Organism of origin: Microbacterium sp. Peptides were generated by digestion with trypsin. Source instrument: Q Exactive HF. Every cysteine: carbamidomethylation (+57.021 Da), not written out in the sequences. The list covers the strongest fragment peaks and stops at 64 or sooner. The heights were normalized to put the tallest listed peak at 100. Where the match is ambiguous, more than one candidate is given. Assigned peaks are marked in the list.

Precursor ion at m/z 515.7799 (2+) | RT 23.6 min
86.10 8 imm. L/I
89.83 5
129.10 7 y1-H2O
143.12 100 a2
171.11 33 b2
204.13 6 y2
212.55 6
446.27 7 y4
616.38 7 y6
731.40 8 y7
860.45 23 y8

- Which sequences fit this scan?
  GIEDAVNKGK, probability 0.99

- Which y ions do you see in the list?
  y2, y4, y6, y7 and y8.

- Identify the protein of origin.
  Antitoxin (MLI01_03620, A0A4Y4B5B5, Microbacterium maritypicum), residues 22 to 31; the same sequence is also encoded elsewhere (other genes: 1).

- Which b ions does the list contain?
  b2.